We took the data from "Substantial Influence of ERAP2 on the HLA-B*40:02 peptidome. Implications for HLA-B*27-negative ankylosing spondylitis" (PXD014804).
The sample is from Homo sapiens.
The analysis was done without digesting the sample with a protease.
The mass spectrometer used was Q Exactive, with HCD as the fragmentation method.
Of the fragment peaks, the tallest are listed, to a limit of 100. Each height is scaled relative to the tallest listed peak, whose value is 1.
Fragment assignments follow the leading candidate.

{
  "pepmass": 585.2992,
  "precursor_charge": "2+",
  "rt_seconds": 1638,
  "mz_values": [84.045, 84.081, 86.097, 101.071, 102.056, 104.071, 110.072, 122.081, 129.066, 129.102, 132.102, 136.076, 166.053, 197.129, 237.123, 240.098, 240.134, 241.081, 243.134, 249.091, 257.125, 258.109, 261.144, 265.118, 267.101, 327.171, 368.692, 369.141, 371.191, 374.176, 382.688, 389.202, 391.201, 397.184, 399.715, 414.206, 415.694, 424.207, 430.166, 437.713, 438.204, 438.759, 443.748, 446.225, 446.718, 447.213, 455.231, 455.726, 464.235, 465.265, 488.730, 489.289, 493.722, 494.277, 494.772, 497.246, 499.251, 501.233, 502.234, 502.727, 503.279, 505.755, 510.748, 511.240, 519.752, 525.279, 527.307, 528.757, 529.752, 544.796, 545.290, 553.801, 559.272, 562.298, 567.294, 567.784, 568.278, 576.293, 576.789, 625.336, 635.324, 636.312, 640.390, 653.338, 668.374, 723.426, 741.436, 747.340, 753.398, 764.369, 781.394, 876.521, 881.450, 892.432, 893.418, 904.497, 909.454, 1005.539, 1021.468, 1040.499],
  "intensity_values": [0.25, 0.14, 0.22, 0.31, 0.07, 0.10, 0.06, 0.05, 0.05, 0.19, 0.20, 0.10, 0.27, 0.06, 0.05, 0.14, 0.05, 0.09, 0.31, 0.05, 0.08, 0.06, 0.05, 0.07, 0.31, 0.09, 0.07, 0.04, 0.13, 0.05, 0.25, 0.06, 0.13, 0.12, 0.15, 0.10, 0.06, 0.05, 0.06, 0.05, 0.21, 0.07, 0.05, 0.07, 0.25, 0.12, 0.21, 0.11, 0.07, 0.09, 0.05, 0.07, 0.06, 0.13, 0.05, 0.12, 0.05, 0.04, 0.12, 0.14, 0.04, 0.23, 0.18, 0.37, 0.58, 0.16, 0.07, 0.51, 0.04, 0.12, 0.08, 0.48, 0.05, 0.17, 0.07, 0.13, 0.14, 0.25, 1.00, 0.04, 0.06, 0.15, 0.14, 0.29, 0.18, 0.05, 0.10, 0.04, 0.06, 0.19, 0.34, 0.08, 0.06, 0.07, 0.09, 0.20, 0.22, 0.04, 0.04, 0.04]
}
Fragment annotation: y1 +L at 132.10, y2 +E at 261.14, y3 +Q at 389.20, y7++ at 465.27, b2 +(-17.03)-QE at 241.08, b3 +R at 397.18, b4 +K at 525.28, b5 +Q at 653.34, b5++ at 327.17, b6 +Q at 781.39, b6++ at 391.20, b7 +Q at 909.45, b7++ at 455.23, b8++ +E at 519.75, y2-H2O at 243.13, y3-H2O at 371.19, y4-H2O at 499.25, b5-H2O at 635.32, b5-NH3 at 636.31, b6-NH3 at 764.37, b6-NH3++ at 382.69, b7-NH3 at 892.43, b7-H2O++ at 446.23, b7-NH3++ at 446.72, b8-NH3 at 1021.47, b8-H2O++ at 510.75, b8-NH3++ at 511.24, a1 at 84.05, a6 at 753.40, parent-H2O++ at 576.29, parent-NH3++ at 576.79, int(QE-H2O) at 240.10, int(QQ) at 257.13, int(QE) at 258.11, Imm-K-NH3 at 84.08, Imm-L/I at 86.10, Imm-Q at 101.07, Imm-E at 102.06
Best hit: (-17.03)-QERKQQQEL (secure, 99%)
Modifications: cyclisation to pyroglutamate on the N-terminus
Calculated monoisotopic mass: 1168.5836 Da
Precursor mass error: +0.2 ppm
Matched intensity: 52%
Bond coverage: 7 of 8
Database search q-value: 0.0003
Order taken from the database: Q1-E2
Likely also present: RQNKLTYTM(+15.99), charge 2, m/z 585.80; its peaks: y1 at 166.05, y2 at 267.10, y3 at 430.17, b4 at 527.31, b5 at 640.39, b6 at 741.44, b7 at 904.50